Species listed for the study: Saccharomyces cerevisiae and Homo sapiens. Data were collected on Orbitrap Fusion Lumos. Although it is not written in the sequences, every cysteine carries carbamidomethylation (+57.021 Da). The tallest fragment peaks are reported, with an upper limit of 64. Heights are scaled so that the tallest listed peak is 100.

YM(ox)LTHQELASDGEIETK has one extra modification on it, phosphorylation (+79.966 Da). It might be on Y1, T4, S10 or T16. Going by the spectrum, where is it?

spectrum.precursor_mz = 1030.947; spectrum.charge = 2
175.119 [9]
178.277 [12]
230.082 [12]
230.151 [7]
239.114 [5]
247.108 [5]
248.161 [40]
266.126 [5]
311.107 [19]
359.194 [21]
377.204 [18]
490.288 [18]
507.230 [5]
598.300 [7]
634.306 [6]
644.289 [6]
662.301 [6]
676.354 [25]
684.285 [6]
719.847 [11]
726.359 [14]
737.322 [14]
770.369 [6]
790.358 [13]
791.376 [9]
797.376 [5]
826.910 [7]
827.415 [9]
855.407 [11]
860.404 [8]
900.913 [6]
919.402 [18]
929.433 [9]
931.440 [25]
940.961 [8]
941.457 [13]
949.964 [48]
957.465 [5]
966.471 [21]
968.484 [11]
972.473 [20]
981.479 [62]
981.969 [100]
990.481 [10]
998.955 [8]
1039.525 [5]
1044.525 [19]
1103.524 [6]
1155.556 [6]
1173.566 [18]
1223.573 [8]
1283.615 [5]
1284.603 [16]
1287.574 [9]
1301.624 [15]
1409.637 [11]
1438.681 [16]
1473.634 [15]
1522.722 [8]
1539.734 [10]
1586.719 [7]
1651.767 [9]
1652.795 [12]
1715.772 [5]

b6 at 790.358, b7 at 919.402 and b9 at 1103.524: consistent with S10, not with T4. The modification must be on S10, not on T16, to fit y2 at 248.161, y4 at 490.288 and y6 at 676.354. With the modification on S10 there is a fit to b2 at 311.107, b6 at 790.358 and b7 at 919.402; with it on Y1 there is not. Modification site S10, peptide YM(ox)LTHQELAS(ph)DGEIETK.

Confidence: very high, 99%
Identified fragments:
p-H3PO4 2+	981.969
y2	248.161
y6	676.354
y9-H3PO4	931.440
y3-H2O	359.194
y10-H3PO4	1044.525
b2	311.107
y4	490.288
y11-H3PO4	1173.566
y3	377.204
b7	919.402
y13-H3PO4	1438.681
y12-H3PO4	1301.624
b13-H3PO4	1473.634
b6-CH4SO	726.359
b13-H3PO4 2+	737.322
b6	790.358
y13-H3PO4 2+	719.847
b8-CH4SO	968.484
b7-CH4SO	855.407
y14-H3PO4	1539.734
y7	791.376
y15-H3PO4 2+ M+1	827.415
b11-H3PO4	1287.574
y8-H3PO4	860.404
p-CH4SO 2+	998.955
y15-H3PO4 2+	826.910
b5-CH4SO	598.300
y2-H2O	230.151
b14-H3PO4	1586.719
b5-H2O	644.289
a5	634.306
b9	1103.524
y14-H3PO4 2+	770.369
b5	662.301
HQ internal	266.126
b15-H3PO4	1715.772
b4-H2O	507.230
b9-CH4SO	1039.525
TH internal	239.114
b2-CH4SO	247.108